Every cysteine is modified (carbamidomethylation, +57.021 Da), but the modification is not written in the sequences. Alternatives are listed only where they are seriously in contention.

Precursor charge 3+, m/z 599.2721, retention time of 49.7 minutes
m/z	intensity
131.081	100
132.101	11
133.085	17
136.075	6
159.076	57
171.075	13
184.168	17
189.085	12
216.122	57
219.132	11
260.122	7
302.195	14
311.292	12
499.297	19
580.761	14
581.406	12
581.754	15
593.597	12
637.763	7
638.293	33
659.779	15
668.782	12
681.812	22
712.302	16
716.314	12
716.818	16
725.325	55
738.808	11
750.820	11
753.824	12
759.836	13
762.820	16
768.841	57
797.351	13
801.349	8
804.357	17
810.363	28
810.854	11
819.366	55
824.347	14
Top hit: SATSSSPGSPIHSLETSL with a calcium ion in place of two protons (+37.947 Da); the site is not settled (confidence 45%) / SATSSSPGSPLHSLETSL and a calcium ion in place of two protons (+37.947 Da), position not fixed by the fragments (confidence 45%)
Observed mass: 1794.794 Da
Peak identities for the leading candidate:
132.101: y1
219.132: y2
824.347: y7
638.293: y12++
681.812: y13++
725.325: y14++
768.841: y15++
819.366: y16++
159.076: b2
260.122: b3
738.808: b15++
580.761: y11-H2O++
716.314: y14-H2O++
759.836: y15-H2O++
810.363: y16-H2O++
131.081: a2
593.597: parent-NH3+++
171.075: int TS-H2O
189.085: int TS
716.818: y14-H2O++ isotope

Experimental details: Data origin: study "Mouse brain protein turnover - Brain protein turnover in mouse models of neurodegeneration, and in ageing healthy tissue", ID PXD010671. The sample is from Mus musculus. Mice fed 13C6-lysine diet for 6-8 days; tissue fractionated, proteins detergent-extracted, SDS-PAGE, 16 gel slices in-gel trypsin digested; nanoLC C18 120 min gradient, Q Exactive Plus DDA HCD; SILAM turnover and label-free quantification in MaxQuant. Conditions of this sample: medium: heavy lysine (13C6-lysine) diet. Proteolysis: trypsin. Fragmentation was done with HCD.